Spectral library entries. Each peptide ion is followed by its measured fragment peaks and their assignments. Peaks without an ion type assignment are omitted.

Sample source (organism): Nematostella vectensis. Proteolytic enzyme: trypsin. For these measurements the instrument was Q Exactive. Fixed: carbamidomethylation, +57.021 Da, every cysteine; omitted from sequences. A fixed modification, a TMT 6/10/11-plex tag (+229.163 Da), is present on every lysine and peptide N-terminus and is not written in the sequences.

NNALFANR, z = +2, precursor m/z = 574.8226
112.087; 10 "R-NH3 immonium"
120.081; 27 "F immonium"
158.092; 11 "y1-NH3"
175.118; 46 "y1"
230.169; 100 "cleaved tag"
272.134; 10 "y2-NH3"
316.217; 5 "a1"
344.211; 8 "b1"
458.253; 10 "b2"
501.297; 6 "a3"
529.291; 30 "b3"
566.307; 25 "precursor-NH3^2"
691.383; 6 "y6"
789.443; 22 "b5"
805.428; 9 "y7"
860.480; 9 "b6"
Confidence in the match: confident, 99%

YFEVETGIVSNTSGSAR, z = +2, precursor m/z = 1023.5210
175.118; 28 "y1"
230.170; 100 "cleaved tag"
365.238; 18 "a1"
393.232; 34 "b1"
512.306; 6 "a2"
540.302; 14 "b2"
641.350; 7 "a3"
669.342; 37 "b3"
768.412; 13 "b4"
779.359; 10 "y8"
897.453; 16 "b5"
1055.521; 9 "b7"
1149.583; 16 "y12"
1168.610; 9 "b8"
1278.624; 11 "y13"
1377.691; 10 "y14"
1653.803; 8 "y16"
Confidence in the match: confident, 99%

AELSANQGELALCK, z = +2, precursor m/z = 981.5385
230.169; 100 "cleaved tag"
273.211; 14 "a1"
301.206; 29 "b1"
376.274; 34 "y1"
402.253; 13 "a2"
430.248; 61 "b2"
515.337; 11 "a3"
536.305; 45 "y2"
543.332; 32 "b3"
630.364; 30 "b4"
649.388; 25 "y3"
673.405; 6 "a5"
701.401; 16 "b5"
720.424; 26 "y4"
815.442; 18 "b6"
833.512; 15 "y5"
943.501; 13 "b7"
973.031; 17 "precursor-NH3^2"
1000.521; 9 "b8"
1019.572; 15 "y7"
1129.562; 17 "b9"
1242.646; 9 "b10"
1261.673; 9 "y9"
1313.688; 10 "b11"
1332.705; 6 "y10"
1419.742; 8 "y11"
Confidence in the match: confident, 99%

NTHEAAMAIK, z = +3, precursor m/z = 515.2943
102.055; 14 "E immonium"
104.053; 6 "M immonium"
110.071; 30 "H immonium"
175.089; 5 "internal-AM-CO"
201.086; 3 "internal-EA"
203.084; 5 "internal-AM"
230.169; 14 "cleaved tag"
274.121; 3 "internal-AAM"
344.212; 5 "b1"
376.274; 46 "y1"
427.248; 4 "b2-H2O"
445.259; 20 "b2"
489.358; 34 "y2"
554.323; 73 "a3"
560.395; 36 "y3"
564.307; 4 "b3-H2O"
582.317; 60 "b3"
683.365; 21 "a4"
691.434; 19 "y4"
711.359; 100 "b4"
754.402; 6 "a5"
762.471; 13 "y5"
764.387; 4 "b5-H2O"
782.396; 95 "b5"
825.438; 4 "a6"
833.508; 7 "y6"
835.423; 3 "b6-H2O"
853.434; 52 "b6"
984.473; 4 "b7"
Confidence in the match: confident, 99%